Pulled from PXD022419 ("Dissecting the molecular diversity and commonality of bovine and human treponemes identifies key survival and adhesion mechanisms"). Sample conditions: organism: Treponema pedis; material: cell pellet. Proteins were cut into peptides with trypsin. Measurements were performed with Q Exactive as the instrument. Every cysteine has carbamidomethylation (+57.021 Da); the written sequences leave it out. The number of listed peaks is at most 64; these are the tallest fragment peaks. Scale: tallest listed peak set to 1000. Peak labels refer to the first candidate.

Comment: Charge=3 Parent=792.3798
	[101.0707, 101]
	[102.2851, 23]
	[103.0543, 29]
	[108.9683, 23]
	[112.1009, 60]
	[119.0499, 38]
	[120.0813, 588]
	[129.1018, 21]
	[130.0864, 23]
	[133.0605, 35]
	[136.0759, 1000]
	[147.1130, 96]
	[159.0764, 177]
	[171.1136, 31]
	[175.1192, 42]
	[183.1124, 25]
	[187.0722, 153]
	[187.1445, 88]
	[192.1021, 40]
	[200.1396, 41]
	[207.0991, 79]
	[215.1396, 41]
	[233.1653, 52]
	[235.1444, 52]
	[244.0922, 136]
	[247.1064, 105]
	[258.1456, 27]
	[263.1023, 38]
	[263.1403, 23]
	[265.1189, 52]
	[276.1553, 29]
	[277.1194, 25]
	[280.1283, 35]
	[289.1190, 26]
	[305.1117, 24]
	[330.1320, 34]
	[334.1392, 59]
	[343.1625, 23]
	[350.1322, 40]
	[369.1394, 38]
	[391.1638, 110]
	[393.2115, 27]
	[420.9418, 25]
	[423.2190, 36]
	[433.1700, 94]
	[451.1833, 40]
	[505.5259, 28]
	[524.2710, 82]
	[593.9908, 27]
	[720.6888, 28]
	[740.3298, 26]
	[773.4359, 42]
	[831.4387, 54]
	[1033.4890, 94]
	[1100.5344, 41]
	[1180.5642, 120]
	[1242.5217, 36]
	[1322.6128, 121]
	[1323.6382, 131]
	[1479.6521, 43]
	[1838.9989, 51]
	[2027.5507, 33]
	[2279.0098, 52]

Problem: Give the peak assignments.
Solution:
mz,ion
147.1130,y1+
276.1553,y2+
423.2190,y3+
524.2710,y4+
831.4387,y7+
1033.4890,y9+
1180.5642,y10+
1322.6128,y12+
187.0722,b2+
350.1322,b3+
451.1833,b4+
129.1018,y1-H2O+
130.0864,y1-NH3+
258.1456,y2-H2O+
433.1700,b4-H2O+
159.0764,a2+
171.1136,int VA
187.1445,int TL-CO
215.1396,int TL
244.0922,int DQ
247.1064,int YT-H2O
263.1023,int FD
265.1189,int YT
277.1194,int FE
343.1625,int DQV
391.1638,int FDQ
101.0707,imm Q
120.0813,imm F
136.0759,imm Y

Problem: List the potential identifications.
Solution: DAYTLFDQVAAFSDGHITFEK (secure, 99%)

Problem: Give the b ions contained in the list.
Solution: b2, b3 and b4.

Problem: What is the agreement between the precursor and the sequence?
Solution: The calculated m/z is 792.3779, so the error is +2.5 ppm.

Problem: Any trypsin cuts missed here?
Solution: Count: 0.

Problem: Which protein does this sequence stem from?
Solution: DNA polymerase III subunit gamma/tau (dnaX, S5ZSG9, Treponema pedis), residues 216 to 236.